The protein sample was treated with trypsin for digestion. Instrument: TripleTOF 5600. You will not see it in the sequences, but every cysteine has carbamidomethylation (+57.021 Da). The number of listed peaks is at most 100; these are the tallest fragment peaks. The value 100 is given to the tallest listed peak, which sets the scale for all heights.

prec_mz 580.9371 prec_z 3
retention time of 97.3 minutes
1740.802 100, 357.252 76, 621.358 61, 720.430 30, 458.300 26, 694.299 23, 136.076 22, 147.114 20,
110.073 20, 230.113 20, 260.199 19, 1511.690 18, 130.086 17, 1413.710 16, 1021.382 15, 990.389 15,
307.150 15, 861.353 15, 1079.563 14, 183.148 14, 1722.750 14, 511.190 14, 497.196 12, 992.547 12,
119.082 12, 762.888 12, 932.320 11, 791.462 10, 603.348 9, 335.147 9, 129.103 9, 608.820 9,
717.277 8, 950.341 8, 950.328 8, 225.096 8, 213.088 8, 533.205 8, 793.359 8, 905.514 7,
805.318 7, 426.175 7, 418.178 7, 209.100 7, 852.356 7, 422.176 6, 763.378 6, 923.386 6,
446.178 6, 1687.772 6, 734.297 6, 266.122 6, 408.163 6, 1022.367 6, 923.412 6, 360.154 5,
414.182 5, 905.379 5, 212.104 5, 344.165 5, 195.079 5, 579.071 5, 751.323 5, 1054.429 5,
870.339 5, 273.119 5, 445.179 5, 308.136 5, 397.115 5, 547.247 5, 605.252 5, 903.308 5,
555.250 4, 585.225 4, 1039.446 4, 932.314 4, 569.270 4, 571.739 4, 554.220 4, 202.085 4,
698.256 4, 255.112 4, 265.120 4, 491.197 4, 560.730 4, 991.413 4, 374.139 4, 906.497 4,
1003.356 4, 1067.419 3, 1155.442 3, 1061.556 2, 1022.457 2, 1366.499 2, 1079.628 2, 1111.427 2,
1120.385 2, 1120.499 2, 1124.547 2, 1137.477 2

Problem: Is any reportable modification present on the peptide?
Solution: Yes, modified as follows: phosphorylation on S3.

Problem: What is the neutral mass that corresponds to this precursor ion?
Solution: The calculation (m/z − 1.00728) × 3 returns 1739.789 Da.

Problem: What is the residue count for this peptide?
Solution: The peptide has 16 residues.

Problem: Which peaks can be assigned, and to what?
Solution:
- 147.114: y1
- 260.199: y2
- 357.252: y3
- 458.300: y4
- 621.358: y5
- 720.430: y6
- 791.462: y7
- 905.514: y8
- 992.547: y9
- 1079.563: y10
- 608.820: y11++
- 1511.690: y14
- 230.113: b2
- 397.115: b3
- 950.341: b9
- 1021.382: b10
- 511.190: b10++
- 560.730: b11++
- 129.103: y1-H2O
- 130.086: y1-NH3
- 603.348: y5-H2O
- 1061.556: y10-H2O
- 1413.710: y14-H3PO4
- 212.104: b2-H2O
- 213.088: b2-NH3
- 852.356: b9-H3PO4
- 932.320: b9-H2O
- 923.386: b10-H3PO4
- 1003.356: b10-H2O
- 1022.457: b11-H3PO4
- 1740.802: parent
- 202.085: SN internal
- 255.112: SNA-H2O internal
- 265.120: YT internal
- 273.119: SNA internal
- 360.154: SSNA internal
- 426.175: HSSN internal
- 110.073: immonium H
- 136.076: immonium Y

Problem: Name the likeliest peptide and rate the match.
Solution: TQS[+79.9663]GAHSSNAVYTPLK
Estimated probability: 98%

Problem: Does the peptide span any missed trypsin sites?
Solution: Missed sites: 0.

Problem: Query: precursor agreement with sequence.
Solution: Theoretical m/z 580.9366; mass error +0.9 ppm.

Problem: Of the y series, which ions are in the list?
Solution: y1, y2, y3, y4, y5, y6, y7, y8, y9, y10, y11 and y14.

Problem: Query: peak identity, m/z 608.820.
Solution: Identity of m/z 608.820: y11++ - the last 11 residues (HSSNAVYTPLK), charge 2+.